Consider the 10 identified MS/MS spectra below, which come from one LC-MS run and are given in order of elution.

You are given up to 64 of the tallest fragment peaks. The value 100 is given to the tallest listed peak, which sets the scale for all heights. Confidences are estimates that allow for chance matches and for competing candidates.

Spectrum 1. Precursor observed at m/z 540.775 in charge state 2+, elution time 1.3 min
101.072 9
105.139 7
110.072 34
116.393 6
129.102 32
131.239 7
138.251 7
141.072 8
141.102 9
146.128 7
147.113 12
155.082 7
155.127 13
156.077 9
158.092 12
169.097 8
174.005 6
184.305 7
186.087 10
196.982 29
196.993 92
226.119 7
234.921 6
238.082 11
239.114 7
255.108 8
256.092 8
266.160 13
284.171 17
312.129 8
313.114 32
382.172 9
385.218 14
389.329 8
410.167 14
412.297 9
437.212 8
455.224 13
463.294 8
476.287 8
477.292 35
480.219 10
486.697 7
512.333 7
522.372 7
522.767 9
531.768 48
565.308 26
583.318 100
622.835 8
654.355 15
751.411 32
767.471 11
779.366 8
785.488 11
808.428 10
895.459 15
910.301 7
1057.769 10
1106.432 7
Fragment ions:
mz,ion
101.072,a1
110.072,imm. H
129.102,y1-H2O
141.102,PA-CO internal
147.113,y1
155.082,GP internal
158.092,a2
169.097,PA internal
186.087,b2
226.119,GPA internal
239.114,TH internal
255.108,b3-H2O
256.092,b3-NH3
266.160,y2-H2O
284.171,y2
312.129,b4-H2O
313.114,b4-NH3
385.218,y3
410.167,b5-NH3
437.212,PTTH internal
480.219,b6-H2O
531.768,precursor-H2O++
565.308,y5-H2O
583.318,y5
654.355,y6
751.411,y7
779.366,b9-H2O
808.428,y8
895.459,y9
Peptide call: QGSGPAPTTHK (99%)
Calculated monoisotopic mass: 1079.5360 Da; Taxon: Homo sapiens

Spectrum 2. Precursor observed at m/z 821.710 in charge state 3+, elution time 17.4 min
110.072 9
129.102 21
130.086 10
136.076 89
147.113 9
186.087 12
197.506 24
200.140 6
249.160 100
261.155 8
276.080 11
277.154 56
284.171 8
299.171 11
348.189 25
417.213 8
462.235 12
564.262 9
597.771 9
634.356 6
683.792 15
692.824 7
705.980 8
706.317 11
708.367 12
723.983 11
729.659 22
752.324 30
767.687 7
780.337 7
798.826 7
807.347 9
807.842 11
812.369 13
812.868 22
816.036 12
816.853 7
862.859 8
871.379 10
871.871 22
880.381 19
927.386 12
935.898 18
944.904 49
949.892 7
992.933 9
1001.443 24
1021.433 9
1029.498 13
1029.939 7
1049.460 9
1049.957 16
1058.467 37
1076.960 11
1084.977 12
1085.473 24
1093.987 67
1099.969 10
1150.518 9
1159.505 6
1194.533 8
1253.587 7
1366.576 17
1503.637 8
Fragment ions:
mz,ion
110.072,imm. H
129.102,y1-H2O
130.086,y1-NH3
136.076,imm. Y
147.113,y1
186.087,AN internal
249.160,a2
261.155,y2
277.154,b2
299.171,LAN internal
348.189,b3
462.235,b4
564.262,y5
597.771,y11++
683.792,y13++
705.980,y19+++
706.317,y19+++ isotope
729.659,y20+++
752.324,y14++
780.337,y7
807.347,y15-H2O++
807.842,y15-NH3++
816.036,precursor-NH3+++
871.379,y16-H2O++
871.871,y16-NH3++
880.381,y16++
935.898,y17-H2O++
944.904,y17++
992.933,y18-NH3++
1001.443,y18++
1049.460,b19-H2O++
1049.957,b19-NH3++
1058.467,b19++
1084.977,y20-H2O++
1085.473,y20-NH3++
1093.987,y20++
1150.518,y21++
1194.533,y11
1366.576,y13
1503.637,y14
Peptide call: YLANIEQQHGN[+0.9840]SGRNSESESNK (98%)
Calculated monoisotopic mass: 2462.1058 Da; Taxon: Homo sapiens

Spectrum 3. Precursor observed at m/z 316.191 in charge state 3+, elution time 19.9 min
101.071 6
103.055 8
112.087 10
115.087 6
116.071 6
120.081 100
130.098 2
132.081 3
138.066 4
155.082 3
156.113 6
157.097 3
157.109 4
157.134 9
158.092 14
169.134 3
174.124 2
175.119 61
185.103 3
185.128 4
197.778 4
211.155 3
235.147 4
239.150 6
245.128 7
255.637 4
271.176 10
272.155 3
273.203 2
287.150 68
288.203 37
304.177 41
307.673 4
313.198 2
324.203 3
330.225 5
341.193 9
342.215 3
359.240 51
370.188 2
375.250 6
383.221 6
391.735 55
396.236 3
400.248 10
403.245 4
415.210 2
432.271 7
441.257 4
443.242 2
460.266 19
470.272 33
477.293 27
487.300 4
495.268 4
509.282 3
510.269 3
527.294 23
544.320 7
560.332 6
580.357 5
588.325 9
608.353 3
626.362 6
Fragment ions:
mz,ion
101.071,imm. Q
112.087,imm. R-NH3
120.081,imm. F
157.097,VG internal
157.109,y1-H2O
157.134,AL-CO internal
158.092,y1-NH3
175.119,y1
185.128,AL internal
271.176,y2-NH3
287.150,b2-NH3
288.203,y2
304.177,b2
313.198,RVG internal
342.215,y3-NH3
359.240,y3
375.250,a3
391.735,y7-NH3++
400.248,y7++
403.245,b3
432.271,a4
441.257,RVGQ internal
443.242,b4-NH3
460.266,b4
470.272,y4-NH3
487.300,y4
527.294,y5-NH3
544.320,y5
560.332,a5
588.325,b5
626.362,y6-NH3
Peptide call: FRVGQALR (99%)
Calculated monoisotopic mass: 945.5508 Da; Taxon: Homo sapiens

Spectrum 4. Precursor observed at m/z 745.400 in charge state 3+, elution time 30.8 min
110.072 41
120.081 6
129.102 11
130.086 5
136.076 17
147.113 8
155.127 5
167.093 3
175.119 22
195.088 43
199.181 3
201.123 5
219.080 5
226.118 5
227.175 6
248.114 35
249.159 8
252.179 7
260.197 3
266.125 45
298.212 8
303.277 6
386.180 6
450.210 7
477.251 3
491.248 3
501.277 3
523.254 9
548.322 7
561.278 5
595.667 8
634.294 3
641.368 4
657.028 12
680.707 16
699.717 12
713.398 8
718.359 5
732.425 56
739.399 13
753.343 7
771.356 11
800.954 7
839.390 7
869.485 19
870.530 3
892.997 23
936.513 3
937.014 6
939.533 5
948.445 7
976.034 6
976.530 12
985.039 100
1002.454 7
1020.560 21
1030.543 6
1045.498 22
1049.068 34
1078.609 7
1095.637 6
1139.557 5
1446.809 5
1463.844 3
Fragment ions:
mz,ion
110.072,imm. H
167.093,a2
175.119,y1
195.088,b2
201.123,IS internal
226.118,PQ internal
248.114,b3-H2O
266.125,b3
386.180,b8++
450.210,b5
491.248,b10++
548.322,y11++
561.278,b12-H2O++
634.294,b7
657.028,y20+++
680.707,y21+++
699.717,y22+++
718.359,b15++
732.425,y15++
739.399,precursor-H2O+++
753.343,b8-H2O
771.356,b8
800.954,y16++
870.530,y9
892.997,y18++
936.513,y19++
976.034,y20-H2O++
976.530,y20-NH3++
985.039,y20++
1020.560,y21++
1030.543,b22++
1049.068,y22++
1078.609,y11-NH3
1095.637,y11
1139.557,b12
1446.809,y15-NH3
1463.844,y15
Peptide call: HGAPSPSHPISAPQAAAAAALRR (99%)
Calculated monoisotopic mass: 2233.1828 Da; Taxon: Homo sapiens

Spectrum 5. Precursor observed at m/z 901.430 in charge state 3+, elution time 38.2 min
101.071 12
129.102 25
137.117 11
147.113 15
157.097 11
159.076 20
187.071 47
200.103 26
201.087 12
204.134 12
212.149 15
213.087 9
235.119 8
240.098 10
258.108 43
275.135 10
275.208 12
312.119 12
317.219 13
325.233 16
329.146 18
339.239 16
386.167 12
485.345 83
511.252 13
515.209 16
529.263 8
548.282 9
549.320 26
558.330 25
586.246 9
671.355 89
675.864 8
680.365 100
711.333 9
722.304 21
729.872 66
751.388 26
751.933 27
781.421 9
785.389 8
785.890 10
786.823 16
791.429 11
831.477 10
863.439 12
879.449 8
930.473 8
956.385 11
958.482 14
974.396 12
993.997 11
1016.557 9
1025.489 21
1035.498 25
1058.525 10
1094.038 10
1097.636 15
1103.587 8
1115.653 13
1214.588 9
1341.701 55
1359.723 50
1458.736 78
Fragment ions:
mz,ion
101.071,imm. Q
129.102,y1-H2O
147.113,y1
159.076,a2
187.071,b2
240.098,b3-H2O
258.108,b3
275.208,y2
329.146,AQE internal
339.239,PLK internal
386.167,b4
485.345,y4
515.209,b5
586.246,b6
729.872,y14++
785.389,y15-H2O++
785.890,y15-H2O++ isotope
831.477,y7
879.449,y17++
958.482,y19++
993.997,y20++
1016.557,y9
1058.525,y21++
1094.038,y22++
1103.587,y10
1458.736,y14
Peptide call: DAAQEAEAGTGLEPGSNSGQC[+57.0215]SVPLKK at M+1 (90%)
Calculated monoisotopic mass: 2700.2661 Da; Taxon: Homo sapiens

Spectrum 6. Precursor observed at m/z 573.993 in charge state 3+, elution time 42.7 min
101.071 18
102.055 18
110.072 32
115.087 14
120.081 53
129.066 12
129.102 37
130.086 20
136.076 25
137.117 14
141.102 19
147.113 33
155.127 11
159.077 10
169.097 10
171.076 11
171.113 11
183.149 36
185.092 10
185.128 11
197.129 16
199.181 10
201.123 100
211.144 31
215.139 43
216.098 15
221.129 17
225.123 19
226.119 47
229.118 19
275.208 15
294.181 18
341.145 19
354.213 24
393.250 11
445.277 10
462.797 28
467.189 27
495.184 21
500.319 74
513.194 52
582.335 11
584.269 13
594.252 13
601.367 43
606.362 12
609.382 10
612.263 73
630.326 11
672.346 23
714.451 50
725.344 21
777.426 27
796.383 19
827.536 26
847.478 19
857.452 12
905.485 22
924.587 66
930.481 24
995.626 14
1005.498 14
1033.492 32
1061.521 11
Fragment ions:
mz,ion
101.071,imm. Q
129.102,y1-H2O
130.086,y1-NH3
147.113,y1
226.119,b2
275.208,y2
341.145,b3
354.213,PQK internal
462.797,y8++
495.184,b5-H2O
500.319,y4
513.194,b5
584.269,a6
594.252,b6-H2O
601.367,y5
612.263,b6
714.451,y6
725.344,b7
796.383,b8
827.536,y7
924.587,y8
995.626,y9
Peptide call: PQDGDVIAPLITPQKK (99%)
Calculated monoisotopic mass: 1718.9567 Da; Taxon: Homo sapiens

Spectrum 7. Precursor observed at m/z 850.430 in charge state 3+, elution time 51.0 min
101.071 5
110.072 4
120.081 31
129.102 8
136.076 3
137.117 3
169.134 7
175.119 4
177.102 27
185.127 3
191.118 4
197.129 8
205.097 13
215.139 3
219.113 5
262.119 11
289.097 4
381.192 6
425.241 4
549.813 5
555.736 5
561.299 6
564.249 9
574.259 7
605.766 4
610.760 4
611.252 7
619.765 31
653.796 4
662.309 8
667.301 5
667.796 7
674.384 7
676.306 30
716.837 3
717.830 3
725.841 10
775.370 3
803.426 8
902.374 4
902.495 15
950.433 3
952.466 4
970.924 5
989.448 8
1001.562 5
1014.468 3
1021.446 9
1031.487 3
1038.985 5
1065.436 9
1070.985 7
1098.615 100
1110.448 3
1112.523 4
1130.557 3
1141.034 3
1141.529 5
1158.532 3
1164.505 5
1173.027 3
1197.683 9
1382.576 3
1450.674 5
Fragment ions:
mz,ion
101.071,imm. Q
110.072,imm. H
169.134,VP-CO internal
175.119,y1
197.129,VP internal
289.097,QC[+57.0215] internal
425.241,PVVE internal
549.813,y10++
555.736,b9++
561.299,y5
610.760,b10-H2O++
611.252,b10-NH3++
619.765,b10++
667.301,b11-H2O++
667.796,b11-NH3++
674.384,y6
676.306,b11++
716.837,b12-H2O++
725.841,b12++
803.426,y7
902.495,y8
950.433,b8
1001.562,y9
1098.615,y10
1197.683,y11
1450.674,b12
Peptide call: KPEDNHTQC[+57.0215]QLVPVVEIGISER at M+1 (90%)
Calculated monoisotopic mass: 2547.2751 Da; Taxon: Homo sapiens

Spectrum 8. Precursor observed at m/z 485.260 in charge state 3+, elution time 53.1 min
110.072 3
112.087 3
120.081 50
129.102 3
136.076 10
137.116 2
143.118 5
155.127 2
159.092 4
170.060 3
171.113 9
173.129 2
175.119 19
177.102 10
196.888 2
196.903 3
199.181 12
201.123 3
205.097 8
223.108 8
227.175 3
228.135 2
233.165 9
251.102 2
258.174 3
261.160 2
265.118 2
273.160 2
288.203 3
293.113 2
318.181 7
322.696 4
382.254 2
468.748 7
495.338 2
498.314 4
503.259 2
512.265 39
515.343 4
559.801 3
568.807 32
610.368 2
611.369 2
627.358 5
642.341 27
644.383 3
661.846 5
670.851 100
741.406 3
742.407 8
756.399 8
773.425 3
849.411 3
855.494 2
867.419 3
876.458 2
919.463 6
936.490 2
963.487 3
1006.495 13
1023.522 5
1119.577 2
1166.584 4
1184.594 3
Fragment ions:
mz,ion
112.087,imm. R-NH3
120.081,imm. F
136.076,imm. Y
143.118,a2
171.113,b2
173.129,LS-CO internal
175.119,y1
177.102,GF-CO internal
201.123,LS internal
205.097,GF internal
223.108,SY-CO internal
233.165,FL-CO internal
251.102,SY internal
258.174,y4++
261.160,FL internal
265.118,YE-CO internal
293.113,YE internal
318.181,b3
322.696,y5++
468.748,y7++
498.314,y4-NH3
503.259,y8-H2O++
512.265,y8++
515.343,y4
559.801,y9-H2O++
568.807,y9++
627.358,y5-NH3
642.341,y10++
644.383,y5
661.846,y11-H2O++
670.851,y11++
756.399,y6-NH3
773.425,y6
919.463,y7-NH3
936.490,y7
1006.495,y8-NH3
1023.522,y8
1119.577,y9-NH3
Peptide call: IGFLSYEEALRR (90%)
Calculated monoisotopic mass: 1452.7725 Da; Taxon: Homo sapiens

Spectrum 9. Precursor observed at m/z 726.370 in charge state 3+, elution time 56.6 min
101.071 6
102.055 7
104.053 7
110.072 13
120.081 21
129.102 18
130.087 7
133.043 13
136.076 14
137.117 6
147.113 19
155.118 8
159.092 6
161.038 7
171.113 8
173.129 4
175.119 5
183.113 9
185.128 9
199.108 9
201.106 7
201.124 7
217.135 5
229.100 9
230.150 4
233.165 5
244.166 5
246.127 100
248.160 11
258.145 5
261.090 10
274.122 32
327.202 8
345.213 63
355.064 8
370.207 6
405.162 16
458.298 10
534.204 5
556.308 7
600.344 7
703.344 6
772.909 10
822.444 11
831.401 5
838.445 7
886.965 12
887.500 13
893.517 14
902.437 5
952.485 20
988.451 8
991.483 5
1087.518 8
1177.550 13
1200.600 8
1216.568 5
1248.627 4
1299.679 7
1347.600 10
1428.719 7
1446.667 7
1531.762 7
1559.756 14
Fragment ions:
mz,ion
102.055,imm. E
104.053,imm. M
129.102,y1-H2O
130.087,y1-NH3
133.043,a1
147.113,y1
171.113,PT-CO internal
173.129,VT-CO internal
183.113,VT-H2O internal
199.108,PT internal
201.124,VT internal
230.150,y2-H2O
246.127,a2
248.160,y2
261.090,ME internal
274.122,b2
327.202,y3-H2O
345.213,y3
405.162,b3
458.298,y4
534.204,b4
772.909,y13++
822.444,y14++
886.965,y15++
952.485,y16++
Peptide call: C[+57.0215]LMEVTVDRNC[+57.0215]LEVLPTK (90%)
Calculated monoisotopic mass: 2176.0690 Da; Taxon: Homo sapiens

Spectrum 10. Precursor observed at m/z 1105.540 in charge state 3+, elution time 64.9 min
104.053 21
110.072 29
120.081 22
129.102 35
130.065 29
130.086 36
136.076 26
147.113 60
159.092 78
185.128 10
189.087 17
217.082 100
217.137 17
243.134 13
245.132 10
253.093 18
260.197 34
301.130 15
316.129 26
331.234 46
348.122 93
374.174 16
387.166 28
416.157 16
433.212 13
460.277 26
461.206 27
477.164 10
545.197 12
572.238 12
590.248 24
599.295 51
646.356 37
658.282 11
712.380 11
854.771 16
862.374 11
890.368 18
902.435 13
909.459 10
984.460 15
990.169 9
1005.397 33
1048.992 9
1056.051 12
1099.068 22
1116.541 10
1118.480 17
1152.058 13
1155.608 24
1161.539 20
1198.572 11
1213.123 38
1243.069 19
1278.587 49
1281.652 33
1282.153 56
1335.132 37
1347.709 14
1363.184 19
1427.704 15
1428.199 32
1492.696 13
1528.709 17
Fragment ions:
mz,ion
104.053,imm. M
110.072,imm. H
129.102,y1-H2O
130.086,y1-NH3
136.076,imm. Y
147.113,y1
159.092,imm. W
185.128,AI internal
189.087,a2
217.082,b2
217.137,MI-CO internal
243.134,IE internal
245.132,MI internal
253.093,HD internal
260.197,y2
301.130,YH internal
316.129,WE internal
331.234,y3
348.122,b3
374.174,EMI internal
387.166,WEA internal
416.157,YHD internal
433.212,a4
460.277,y4
461.206,b4
545.197,EYHD internal
572.238,b5-H2O
590.248,b5
646.356,y5
862.374,a7
890.368,b7
984.460,b16++
1005.397,b8
1099.068,y18++
1118.480,b9
1155.608,y19++
1161.539,b19++
1213.123,y20++
1243.069,b20++
1278.587,b21++
1281.652,y21++
1282.153,y21++ isotope
1335.132,b22++
1347.709,y11
1363.184,y22++
1427.704,y23++
1428.199,y23++ isotope
1492.696,b24++
Peptide call: SEMIEYHDISGC[+57.0215]YILRPWAYAIWEAIK (99%)
Calculated monoisotopic mass: 3313.5940 Da; Taxon: Homo sapiens

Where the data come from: The specimen is from Homo sapiens. Recorded for this sample: strain: HEK293; material: cells; extract: total proteome; method: SILAC labelling; fraction: 10. The protein sample was treated with trypsin for digestion. The fragments were produced by HCD.